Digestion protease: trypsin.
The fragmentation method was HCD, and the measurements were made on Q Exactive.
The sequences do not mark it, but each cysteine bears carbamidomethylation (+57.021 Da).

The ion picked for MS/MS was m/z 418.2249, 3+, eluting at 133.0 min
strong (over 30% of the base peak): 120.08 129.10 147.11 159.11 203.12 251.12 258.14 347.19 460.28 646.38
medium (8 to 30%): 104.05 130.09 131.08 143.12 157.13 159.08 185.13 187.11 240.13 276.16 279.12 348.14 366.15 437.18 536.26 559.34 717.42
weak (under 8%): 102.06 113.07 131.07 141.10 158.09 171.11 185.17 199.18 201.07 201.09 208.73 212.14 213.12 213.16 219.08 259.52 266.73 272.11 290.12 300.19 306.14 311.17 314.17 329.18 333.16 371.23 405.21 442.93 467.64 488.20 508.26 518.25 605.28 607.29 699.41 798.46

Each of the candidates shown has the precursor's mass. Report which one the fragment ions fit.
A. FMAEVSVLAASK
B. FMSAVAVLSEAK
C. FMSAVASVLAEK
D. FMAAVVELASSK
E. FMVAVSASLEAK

(C)
In terms of matched b and y ions, the counts are 2 for A, 9 for B, 12 for C, 2 for D and 4 for E.

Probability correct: 0.99
Fragment matches:
| m/z | ion |
|---|---|
| 102.06 | immonium E |
| 104.05 | immonium M |
| 120.08 | immonium F |
| 129.10 | y1-H2O |
| 130.09 | y1-NH3 |
| 131.08 | int. SA-CO |
| 143.12 | int. AV-CO |
| 147.11 | y1 |
| 157.13 | int. LA-CO |
| 159.08 | int. SA |
| 159.11 | int. SV-CO |
| 171.11 | int. AV |
| 185.13 | int. LA |
| 185.17 | int. VL-CO |
| 187.11 | int. SV |
| 201.09 | int. AE |
| 213.16 | int. VL |
| 251.12 | a2 |
| 258.14 | y2-H2O |
| 272.11 | int. MSA-H2O |
| 276.16 | y2 |
| 279.12 | b2 |
| 290.12 | int. MSA |
| 300.19 | int. SVL |
| 314.17 | int. LAE |
| 329.18 | y3-H2O |
| 347.19 | y3 |
| 348.14 | b3-H2O |
| 366.15 | b3 |
| 371.23 | int. ASVL |
| 437.18 | b4 |
| 460.28 | y4 |
| 508.26 | a5 |
| 518.25 | b5-H2O |
| 536.26 | b5 |
| 559.34 | y5 |
| 607.29 | b6 |
| 646.38 | y6 |
| 699.41 | y7-H2O |
| 717.42 | y7 |
| 798.46 | y8-H2O |